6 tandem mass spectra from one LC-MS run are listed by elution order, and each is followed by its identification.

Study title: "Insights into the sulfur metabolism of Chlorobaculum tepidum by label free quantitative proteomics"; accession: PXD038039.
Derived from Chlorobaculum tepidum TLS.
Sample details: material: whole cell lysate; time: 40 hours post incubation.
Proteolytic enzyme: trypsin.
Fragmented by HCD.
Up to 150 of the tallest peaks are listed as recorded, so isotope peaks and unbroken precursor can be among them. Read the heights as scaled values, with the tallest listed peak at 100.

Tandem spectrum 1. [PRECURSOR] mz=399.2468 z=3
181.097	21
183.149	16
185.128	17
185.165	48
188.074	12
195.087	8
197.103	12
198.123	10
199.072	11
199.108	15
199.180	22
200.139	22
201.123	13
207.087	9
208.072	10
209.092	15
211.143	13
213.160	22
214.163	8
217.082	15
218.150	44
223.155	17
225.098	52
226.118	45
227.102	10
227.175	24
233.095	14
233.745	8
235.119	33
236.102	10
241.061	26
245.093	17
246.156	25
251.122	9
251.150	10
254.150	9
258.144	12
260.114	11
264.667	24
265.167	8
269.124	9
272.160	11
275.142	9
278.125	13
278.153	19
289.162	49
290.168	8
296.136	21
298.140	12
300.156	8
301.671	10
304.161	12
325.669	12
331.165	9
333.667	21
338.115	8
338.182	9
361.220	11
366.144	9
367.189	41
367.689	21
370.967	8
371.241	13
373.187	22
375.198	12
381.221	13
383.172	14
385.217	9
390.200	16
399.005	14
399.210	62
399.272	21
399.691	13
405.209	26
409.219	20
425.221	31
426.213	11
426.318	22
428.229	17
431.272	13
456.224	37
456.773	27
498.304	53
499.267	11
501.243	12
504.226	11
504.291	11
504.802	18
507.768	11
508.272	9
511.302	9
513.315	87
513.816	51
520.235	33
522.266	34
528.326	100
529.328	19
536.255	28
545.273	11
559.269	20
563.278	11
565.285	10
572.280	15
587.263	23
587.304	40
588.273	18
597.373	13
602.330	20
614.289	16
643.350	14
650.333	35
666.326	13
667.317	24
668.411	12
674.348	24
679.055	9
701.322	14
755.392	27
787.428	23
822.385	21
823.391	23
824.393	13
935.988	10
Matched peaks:
| m/z | ion |
|---|---|
| 528.326 | y4 |
| 513.315 | y8++ |
| 513.816 | y8++ iso1 |
| 456.773 | y7++ |
| 264.667 | y4++ |
| 529.328 | y4 iso1 |
| 504.802 | y8-NH3++ |
| 643.350 | y5 |
| 431.272 | y3 |
| 668.411 | b6 |
| 265.167 | y4++ iso1 |
Leading candidate: AVLLRDPQKR
Estimated probability: 90%
Modifications: none; Precursor error: -0.9 ppm; Intensity explained: 15%; Bonds covered: 5 of 9; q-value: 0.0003; Neutral mass: 1194.719 Da; Order not fixed by the main ion series: A1-V2, L4-R5, Q8-R10
Probable second peptide in the scan: LASHLANVGDAK [z=3] - b2 185.128, y2 218.150, b3 272.160, y4 390.200, b4 409.219, y7 674.348, y8 787.428

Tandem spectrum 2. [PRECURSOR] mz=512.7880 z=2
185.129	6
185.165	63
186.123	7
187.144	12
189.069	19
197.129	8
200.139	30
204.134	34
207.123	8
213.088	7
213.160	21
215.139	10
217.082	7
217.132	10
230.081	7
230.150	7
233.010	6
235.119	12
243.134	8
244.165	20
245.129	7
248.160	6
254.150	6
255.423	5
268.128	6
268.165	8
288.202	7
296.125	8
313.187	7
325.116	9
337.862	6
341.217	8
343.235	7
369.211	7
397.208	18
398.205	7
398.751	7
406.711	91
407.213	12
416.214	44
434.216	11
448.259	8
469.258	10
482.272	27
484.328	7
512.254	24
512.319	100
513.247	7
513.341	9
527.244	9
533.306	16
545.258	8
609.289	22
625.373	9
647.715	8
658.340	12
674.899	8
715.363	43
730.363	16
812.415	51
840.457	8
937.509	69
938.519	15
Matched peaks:
| m/z | ion |
|---|---|
| 406.711 | y8++ |
| 185.165 | a2 |
| 812.415 | y8 |
| 416.214 | y4 |
| 715.363 | y7 |
| 204.134 | y2 |
| 609.289 | PGLEPD internal |
| 213.160 | b2 |
| 397.208 | PGLE internal |
| 407.213 | y8++ iso1 |
| 658.340 | y6 |
| 215.139 | LE-CO internal |
| 527.244 | y5-H2O |
| 243.134 | LE internal |
| 268.165 | IPG internal |
| 545.258 | y5 |
| 213.088 | PD internal |
| 186.123 | y2-H2O |
| 398.205 | y4-H2O |
Leading candidate: VIPGLEPDGK
Estimated probability: 99%
Modifications: none; Precursor error: +1.4 ppm; Intensity explained: 44%; Bonds covered: 6 of 9; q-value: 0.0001; Neutral mass: 1023.561 Da; Order not fixed by the main ion series: V1-I2, P7-D8, G9-K10

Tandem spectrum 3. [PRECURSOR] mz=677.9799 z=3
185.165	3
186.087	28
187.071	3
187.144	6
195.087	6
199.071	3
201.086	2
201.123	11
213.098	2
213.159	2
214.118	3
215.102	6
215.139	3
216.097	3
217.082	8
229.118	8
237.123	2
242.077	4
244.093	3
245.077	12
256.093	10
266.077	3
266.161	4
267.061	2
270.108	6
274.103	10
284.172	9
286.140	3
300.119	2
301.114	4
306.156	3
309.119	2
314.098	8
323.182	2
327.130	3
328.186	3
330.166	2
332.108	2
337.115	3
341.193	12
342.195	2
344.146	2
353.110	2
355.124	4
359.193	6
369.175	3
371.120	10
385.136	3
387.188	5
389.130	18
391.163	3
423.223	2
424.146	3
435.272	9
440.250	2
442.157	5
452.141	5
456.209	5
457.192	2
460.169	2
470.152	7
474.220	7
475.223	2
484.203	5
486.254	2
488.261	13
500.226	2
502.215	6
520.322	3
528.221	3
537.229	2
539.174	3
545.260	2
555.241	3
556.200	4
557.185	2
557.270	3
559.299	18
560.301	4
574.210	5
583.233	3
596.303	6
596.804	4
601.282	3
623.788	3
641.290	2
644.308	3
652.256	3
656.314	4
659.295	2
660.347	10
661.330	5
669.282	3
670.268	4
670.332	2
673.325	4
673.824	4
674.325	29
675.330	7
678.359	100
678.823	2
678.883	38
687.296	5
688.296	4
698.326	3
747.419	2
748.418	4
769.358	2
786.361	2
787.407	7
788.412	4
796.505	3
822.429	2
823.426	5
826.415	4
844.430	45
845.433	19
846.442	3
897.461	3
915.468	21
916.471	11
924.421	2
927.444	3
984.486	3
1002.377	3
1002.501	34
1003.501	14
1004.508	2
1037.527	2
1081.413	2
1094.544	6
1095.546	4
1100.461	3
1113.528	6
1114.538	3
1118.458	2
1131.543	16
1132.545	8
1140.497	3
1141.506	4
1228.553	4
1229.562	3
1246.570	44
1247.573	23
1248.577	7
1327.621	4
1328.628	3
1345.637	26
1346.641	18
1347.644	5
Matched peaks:
| m/z | ion |
|---|---|
| 844.430 | y8 |
| 1246.570 | y12 |
| 1002.501 | y10 |
| 674.325 | y6 |
| 186.087 | b2 |
| 1345.637 | y13 |
| 1247.573 | y12 iso1 |
| 915.468 | y9 |
| 845.433 | y8 iso1 |
| 559.299 | y5 |
| 389.130 | DGTD internal |
| 1346.641 | y13 iso1 |
| 1131.543 | y11 |
| 1003.501 | y10 iso1 |
| 488.261 | y4 |
| 341.193 | y3 |
| 245.077 | DE internal |
| 916.471 | y9 iso1 |
| 201.123 | DI-CO internal |
| 256.093 | DGT-H2O internal |
| 274.103 | DGT internal |
| 284.172 | y2 |
| 217.082 | TD internal |
| 314.098 | DES-H2O internal |
| 229.118 | DI internal |
| 1132.545 | y11 iso1 |
| 787.407 | y7 |
| 675.330 | y6 iso1 |
| 1248.577 | y12 iso2 |
| 195.087 | GH internal |
| 215.102 | VD internal |
| 1113.528 | y11-H2O |
| 687.296 | b7 |
| 1347.644 | y13 iso2 |
| 442.157 | b5-NH3 |
| 574.210 | b6 |
| 387.188 | GTDI internal |
| 826.415 | y8-H2O |
| 1327.621 | y13-H2O |
| 301.114 | b3 |
| 656.314 | y6-H2O |
| 673.824 | y13++ iso1 |
| 560.301 | y5 iso1 |
| 1228.553 | y12-H2O |
| 673.325 | y13++ |
| 788.412 | y7 iso1 |
| 670.268 | b7-NH3 |
| 556.200 | b6-H2O |
| 688.296 | b7 iso1 |
| 266.161 | y2-H2O |
| 328.186 | DIV internal |
| 199.071 | TD-H2O internal |
| 984.486 | y10-H2O |
| 185.165 | IV-CO internal |
| 623.788 | y12++ |
| 669.282 | b7-H2O |
| 244.093 | ADG internal |
| 1229.562 | y12-H2O iso1 |
| 216.097 | SAG internal |
| 1328.628 | y13-H2O iso1 |
| 187.071 | AD internal |
| 286.140 | GID internal |
| 897.461 | y9-H2O |
| 846.442 | y8 iso2 |
| 391.163 | DAFG internal |
| 1114.538 | y11-H2O iso1 |
| 557.270 | y11-H2O++ |
| 323.182 | y3-H2O |
| 786.361 | b8 |
| 1004.508 | y10 iso2 |
| 332.108 | DES internal |
| 330.166 | TDI internal |
| 557.185 | b6-NH3 |
| 344.146 | VDE internal |
| 659.295 | a7 |
| 213.159 | IV internal |
| 342.195 | y3 iso1 |
Leading candidate: NADGTDIVDESAGIDAFGHK
Estimated probability: 99%
Modifications: none; Precursor error: -0.1 ppm; Intensity explained: 63%; Bonds covered: 15 of 19; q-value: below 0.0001; Neutral mass: 2030.918 Da; Order not fixed by the main ion series: N1-A2, G4-D6, H19-K20

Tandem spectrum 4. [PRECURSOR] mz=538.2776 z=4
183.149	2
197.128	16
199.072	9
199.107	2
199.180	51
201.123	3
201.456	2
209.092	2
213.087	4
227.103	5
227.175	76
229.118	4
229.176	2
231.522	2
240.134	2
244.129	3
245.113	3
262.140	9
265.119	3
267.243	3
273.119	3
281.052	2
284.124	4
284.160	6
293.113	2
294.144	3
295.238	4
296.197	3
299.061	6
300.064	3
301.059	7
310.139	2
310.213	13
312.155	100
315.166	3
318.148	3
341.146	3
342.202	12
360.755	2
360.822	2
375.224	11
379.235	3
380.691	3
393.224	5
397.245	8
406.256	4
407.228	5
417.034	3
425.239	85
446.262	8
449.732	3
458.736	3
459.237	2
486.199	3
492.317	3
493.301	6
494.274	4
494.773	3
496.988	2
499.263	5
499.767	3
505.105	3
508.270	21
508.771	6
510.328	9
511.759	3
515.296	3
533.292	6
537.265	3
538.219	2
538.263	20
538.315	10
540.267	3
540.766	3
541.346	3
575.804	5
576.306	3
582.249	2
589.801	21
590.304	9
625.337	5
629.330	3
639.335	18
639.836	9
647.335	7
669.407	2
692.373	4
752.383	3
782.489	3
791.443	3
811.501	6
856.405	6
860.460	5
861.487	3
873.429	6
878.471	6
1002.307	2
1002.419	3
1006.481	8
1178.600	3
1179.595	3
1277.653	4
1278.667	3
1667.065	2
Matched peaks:
| m/z | ion |
|---|---|
| 508.270 | b10++ |
| 589.801 | b11++ |
| 639.335 | b12++ |
| 375.224 | y3 |
| 639.836 | b12++ iso1 |
| 262.140 | y2 |
| 590.304 | b11++ iso1 |
| 446.262 | y4 |
| 647.335 | y6 |
| 873.429 | y8 |
| 533.292 | y5 |
| 878.471 | b9 |
| 508.771 | b10++ iso1 |
| 856.405 | y8-NH3 |
| 499.263 | b10-H2O++ |
| 860.460 | b9-H2O |
| 393.224 | b4 |
| 692.373 | b7 |
| 1277.653 | b12 |
| 341.146 | PEN internal |
| 752.383 | b14++ |
| 499.767 | b10-H2O++ iso1 |
| 629.330 | y6-H2O |
| 791.443 | b8 |
| 1179.595 | b11 iso1 |
| 315.166 | y6-H2O++ |
| 1178.600 | b11 |
| 273.119 | NSA internal |
| 245.113 | y2-NH3 |
| 244.129 | y2-H2O |
Leading candidate: VGVHIADVSHYVPENSALDK
Estimated probability: 99%
Modifications: none; Precursor error: +0.4 ppm; Intensity explained: 24%; Bonds covered: 12 of 19; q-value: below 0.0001; Neutral mass: 2149.081 Da; Order not fixed by the main ion series: V1-H4, I5-D7, P13-E14, D19-K20

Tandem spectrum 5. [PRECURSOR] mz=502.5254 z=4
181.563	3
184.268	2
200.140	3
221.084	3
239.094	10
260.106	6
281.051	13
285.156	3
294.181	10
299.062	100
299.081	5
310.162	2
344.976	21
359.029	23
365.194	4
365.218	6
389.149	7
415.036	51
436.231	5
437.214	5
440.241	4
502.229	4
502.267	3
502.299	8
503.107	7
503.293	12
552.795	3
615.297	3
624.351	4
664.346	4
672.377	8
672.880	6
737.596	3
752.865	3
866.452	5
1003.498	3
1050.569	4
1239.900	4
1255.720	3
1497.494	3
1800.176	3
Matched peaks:
| m/z | ion |
|---|---|
| 294.181 | y2 |
| 672.377 | y11++ |
| 672.880 | y11++ iso1 |
| 365.218 | y3 |
| 436.231 | b4 |
| 365.194 | b3 |
| 664.346 | b6 |
| 200.140 | a2 |
Leading candidate: NIHAIDPWRIPSELAFK
Estimated probability: 90%
Modifications: none; Precursor error: -0.6 ppm; Intensity explained: 12%; Bonds covered: 5 of 16; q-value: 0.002; Neutral mass: 2006.072 Da; Order not fixed by the main ion series: N1-H3, I5-D6, P7-L14, F16-K17

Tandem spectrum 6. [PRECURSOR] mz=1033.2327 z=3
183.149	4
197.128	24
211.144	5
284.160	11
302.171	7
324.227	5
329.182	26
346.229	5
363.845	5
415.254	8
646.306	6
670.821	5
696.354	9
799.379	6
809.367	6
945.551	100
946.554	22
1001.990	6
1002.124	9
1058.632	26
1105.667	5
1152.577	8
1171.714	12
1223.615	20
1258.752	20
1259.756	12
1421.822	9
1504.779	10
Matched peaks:
| m/z | ion |
|---|---|
| 945.551 | y8 |
| 1058.632 | y9 |
| 946.554 | y8 iso1 |
| 1258.752 | y11 |
| 1223.615 | b11 |
| 1171.714 | y10 |
| 1259.756 | y11 iso1 |
| 284.160 | b3-H2O |
| 1504.779 | b14 |
| 696.354 | b13++ |
| 1421.822 | y12 |
| 415.254 | b4 |
| 1152.577 | b10 |
| 302.171 | b3 |
| 211.144 | LP internal |
| 324.227 | LLP internal |
| 183.149 | LP-CO internal |
Leading candidate: STIIYTKTDEAPALATYSLLPIIQAFTR
Estimated probability: 90%
Modifications: none; Precursor error: +0.5 ppm; Intensity explained: 74%; Bonds covered: 11 of 27; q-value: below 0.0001; Neutral mass: 3096.676 Da; Order not fixed by the main ion series: S1-I3, Y5-E10, P12-A13, A15-T16, P21-R28